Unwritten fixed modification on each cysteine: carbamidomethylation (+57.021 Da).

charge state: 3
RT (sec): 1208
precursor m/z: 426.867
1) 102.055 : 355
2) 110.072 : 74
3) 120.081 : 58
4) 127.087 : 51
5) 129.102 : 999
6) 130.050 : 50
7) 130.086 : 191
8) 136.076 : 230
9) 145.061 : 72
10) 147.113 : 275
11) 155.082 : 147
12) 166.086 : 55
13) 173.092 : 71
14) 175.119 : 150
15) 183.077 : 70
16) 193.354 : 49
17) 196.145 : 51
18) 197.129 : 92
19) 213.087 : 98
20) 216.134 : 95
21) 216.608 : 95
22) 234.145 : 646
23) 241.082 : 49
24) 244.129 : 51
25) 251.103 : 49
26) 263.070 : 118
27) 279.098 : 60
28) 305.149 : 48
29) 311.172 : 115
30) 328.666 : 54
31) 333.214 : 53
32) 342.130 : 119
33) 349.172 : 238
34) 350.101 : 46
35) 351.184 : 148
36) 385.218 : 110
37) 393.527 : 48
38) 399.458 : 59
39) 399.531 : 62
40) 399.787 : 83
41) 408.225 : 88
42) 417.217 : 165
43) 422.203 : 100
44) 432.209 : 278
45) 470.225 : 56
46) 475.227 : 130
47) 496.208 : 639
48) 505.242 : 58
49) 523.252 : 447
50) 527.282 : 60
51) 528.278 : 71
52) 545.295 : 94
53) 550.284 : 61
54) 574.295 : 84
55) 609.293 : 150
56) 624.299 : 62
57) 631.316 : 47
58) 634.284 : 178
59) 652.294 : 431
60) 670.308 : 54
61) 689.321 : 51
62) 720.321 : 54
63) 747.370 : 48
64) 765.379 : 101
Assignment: EAKPDELM[Oxidation]DSK
Confidence in the match: 98%
Matched intensity: 66% | Bonds covered: 5 of 10 | From protein: Vesicle-associated membrane protein-associated protein A (VAPA, Q9P0L0) | Position in protein: 115-125 | Precursor neutral mass: 1277.579 Da
Peak assignments:
147.113 → y1
234.145 → y2
349.172 → y3
496.208 → y4
609.293 → y5
305.149 → y5++
670.308 → b6
129.102 → y1-H2O
130.086 → y1-NH3
216.134 → y2-H2O
166.086 → y3-H2O++
432.209 → y4-CH4SO
545.295 → y5-CH4SO
720.321 → y6-H2O
183.077 → b2-H2O
311.172 → b3-H2O
408.225 → b4-H2O
523.252 → b5-H2O
652.294 → b6-H2O
765.379 → b7-H2O
102.055 → a1
173.092 → a2
213.087 → internal PD
263.070 → internal M[Oxidation]D
342.130 → internal PDE
350.101 → internal M[Oxidation]DS
470.225 → internal KPDE

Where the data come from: The sample comes from Homo sapiens. The sample: material: saliva; clinical group: healthy; fraction: 1. The digestion used trypsin. Fragmented using HCD.